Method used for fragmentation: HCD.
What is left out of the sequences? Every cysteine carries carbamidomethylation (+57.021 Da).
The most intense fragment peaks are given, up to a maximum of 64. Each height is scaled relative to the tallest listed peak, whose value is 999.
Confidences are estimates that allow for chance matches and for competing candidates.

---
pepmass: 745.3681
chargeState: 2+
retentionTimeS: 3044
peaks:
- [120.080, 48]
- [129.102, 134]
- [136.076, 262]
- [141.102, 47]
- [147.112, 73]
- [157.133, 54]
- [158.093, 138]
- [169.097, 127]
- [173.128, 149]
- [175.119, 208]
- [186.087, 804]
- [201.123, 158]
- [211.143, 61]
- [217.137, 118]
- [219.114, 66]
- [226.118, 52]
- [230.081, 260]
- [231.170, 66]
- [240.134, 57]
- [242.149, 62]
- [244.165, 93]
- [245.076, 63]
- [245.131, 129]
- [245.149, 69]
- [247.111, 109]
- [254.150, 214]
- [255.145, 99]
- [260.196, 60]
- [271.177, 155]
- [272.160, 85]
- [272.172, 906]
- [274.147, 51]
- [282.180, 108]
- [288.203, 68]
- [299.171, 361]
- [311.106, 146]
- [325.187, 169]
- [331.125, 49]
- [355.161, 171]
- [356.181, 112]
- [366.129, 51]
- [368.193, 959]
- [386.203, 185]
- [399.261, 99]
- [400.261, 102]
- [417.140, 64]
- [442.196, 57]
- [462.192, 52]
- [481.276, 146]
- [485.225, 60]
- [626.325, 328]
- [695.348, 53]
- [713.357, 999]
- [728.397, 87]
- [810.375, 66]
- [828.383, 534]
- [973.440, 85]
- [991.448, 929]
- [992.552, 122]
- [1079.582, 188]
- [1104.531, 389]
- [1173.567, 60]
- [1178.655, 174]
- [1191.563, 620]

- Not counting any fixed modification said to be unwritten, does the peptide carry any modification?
  Yes, record carbamylation on the N-terminus.

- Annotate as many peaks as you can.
  136.076,Y immonium
158.093,a2
173.128,int(LS-CO)
175.119,y1
186.087,b2
201.123,int(LS)
226.118,int(PQ)
254.150,int(ALS-H2O)
255.145,y2-NH3
271.177,a3
272.160,int(ALS)
272.172,y2
299.171,b3
355.161,int(PQE)
366.129,int(YDS)
368.193,b4-H2O
386.203,b4
442.196,int(SPQE)
481.276,b5-H2O
626.325,y5
695.348,y6-H2O
713.357,y6
810.375,y7-H2O
828.383,y7
973.440,y8-H2O
991.448,y8
1104.531,y9
1191.563,y10

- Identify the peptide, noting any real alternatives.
  [+43.0058]-AALSLYDSPQEPR, 99%

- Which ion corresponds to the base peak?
  m/z 713.357 is identified as y6, representing the last 6 residues (SPQEPR), charge 1+.

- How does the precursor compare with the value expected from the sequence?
  Referenced to the computed m/z of 745.3677, the error is +0.5 ppm.

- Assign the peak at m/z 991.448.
  m/z 991.448 represents y8, namely the last 8 residues (YDSPQEPR), charge 1+.